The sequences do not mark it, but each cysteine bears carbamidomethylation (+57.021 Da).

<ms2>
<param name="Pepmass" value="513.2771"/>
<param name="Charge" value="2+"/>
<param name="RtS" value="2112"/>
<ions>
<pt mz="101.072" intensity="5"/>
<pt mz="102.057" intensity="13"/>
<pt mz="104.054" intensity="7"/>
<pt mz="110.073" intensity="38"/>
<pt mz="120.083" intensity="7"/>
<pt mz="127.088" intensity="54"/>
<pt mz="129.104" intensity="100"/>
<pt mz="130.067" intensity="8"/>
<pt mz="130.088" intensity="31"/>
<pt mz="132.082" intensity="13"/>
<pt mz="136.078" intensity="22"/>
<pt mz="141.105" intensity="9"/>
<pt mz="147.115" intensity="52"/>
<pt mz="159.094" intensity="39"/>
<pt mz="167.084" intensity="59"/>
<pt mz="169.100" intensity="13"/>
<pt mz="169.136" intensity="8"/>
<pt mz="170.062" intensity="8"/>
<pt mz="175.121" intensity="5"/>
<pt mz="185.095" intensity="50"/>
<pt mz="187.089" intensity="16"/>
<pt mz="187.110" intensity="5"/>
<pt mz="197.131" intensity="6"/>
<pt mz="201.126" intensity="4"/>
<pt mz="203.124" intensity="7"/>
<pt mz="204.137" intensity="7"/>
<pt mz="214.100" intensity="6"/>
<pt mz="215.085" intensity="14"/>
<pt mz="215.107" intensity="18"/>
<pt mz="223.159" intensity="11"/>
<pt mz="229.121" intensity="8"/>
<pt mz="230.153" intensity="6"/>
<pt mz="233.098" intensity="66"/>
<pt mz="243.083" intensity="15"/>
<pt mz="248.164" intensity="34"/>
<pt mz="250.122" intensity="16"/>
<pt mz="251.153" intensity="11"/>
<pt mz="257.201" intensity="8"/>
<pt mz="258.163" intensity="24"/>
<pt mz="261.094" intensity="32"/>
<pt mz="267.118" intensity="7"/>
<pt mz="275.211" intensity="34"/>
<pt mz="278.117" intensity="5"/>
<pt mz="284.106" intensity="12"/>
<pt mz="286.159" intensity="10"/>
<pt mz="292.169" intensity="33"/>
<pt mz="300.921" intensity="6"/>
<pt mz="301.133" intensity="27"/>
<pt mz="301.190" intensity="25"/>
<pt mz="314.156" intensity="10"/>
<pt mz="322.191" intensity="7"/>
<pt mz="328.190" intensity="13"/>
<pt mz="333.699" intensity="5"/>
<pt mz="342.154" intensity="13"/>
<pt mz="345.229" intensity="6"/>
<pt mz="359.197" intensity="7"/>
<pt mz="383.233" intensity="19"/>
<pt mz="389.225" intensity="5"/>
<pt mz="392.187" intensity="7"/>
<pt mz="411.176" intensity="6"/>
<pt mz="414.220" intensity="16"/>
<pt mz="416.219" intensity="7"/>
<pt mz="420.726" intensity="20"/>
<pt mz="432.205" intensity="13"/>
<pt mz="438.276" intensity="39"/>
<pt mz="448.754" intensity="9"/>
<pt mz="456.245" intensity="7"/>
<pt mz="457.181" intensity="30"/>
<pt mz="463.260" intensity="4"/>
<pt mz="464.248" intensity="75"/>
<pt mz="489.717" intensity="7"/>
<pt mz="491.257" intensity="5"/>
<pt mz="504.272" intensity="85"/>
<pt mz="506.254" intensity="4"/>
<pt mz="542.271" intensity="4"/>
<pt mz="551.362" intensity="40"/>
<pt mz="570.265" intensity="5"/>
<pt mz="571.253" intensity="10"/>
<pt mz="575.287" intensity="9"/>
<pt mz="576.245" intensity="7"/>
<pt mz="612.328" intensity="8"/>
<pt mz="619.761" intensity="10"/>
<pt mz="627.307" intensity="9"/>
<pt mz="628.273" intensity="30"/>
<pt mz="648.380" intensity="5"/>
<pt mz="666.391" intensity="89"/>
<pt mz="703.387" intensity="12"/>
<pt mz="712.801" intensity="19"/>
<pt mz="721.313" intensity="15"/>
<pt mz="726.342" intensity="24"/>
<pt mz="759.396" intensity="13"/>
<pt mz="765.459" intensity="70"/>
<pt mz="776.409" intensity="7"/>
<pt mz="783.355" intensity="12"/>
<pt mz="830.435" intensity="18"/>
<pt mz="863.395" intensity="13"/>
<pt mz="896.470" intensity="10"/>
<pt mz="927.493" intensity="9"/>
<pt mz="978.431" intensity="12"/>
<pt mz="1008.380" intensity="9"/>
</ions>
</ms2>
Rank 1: EMVDLYKK
Est. probability: 0.99
PTMs: none
Elemental formula: C46H76N10O14S
Mass error: +13.0 ppm
Intensity explained: 43%
Backbone bonds with an ion: 7 of 7
Ion assignments: 129.104 y1-H2O | 666.391 y5 | 504.272 prec-H2O^2+ | 765.459 y6 | 233.098 a2 | 147.115 y1 | 551.362 y4 | 438.276 y3 | 275.211 y2 | 261.094 b2 | 130.088 y1-NH3 | 457.181 b4-H2O | 136.078 Y immonium | 383.233 y6^2+ | 243.083 b2-H2O | 342.154 b3-H2O | 328.190 int. VDL | 102.057 a1 | 448.754 y7^2+ | 257.201 y2-H2O | 392.187 int. DLY | 104.054 M immonium | 648.380 y5-H2O | 570.265 b5-H2O | 491.257 int. VDLY | 333.699 y5^2+

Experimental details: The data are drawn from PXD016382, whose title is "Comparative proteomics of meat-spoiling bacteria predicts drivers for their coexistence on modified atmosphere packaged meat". Sample conditions: material: bacterial cells; medium: meat simulation medium; time: exponential growth phase. Protease for the digest: trypsin. Fragment spectra were generated by HCD and measured on Q Exactive HF-X.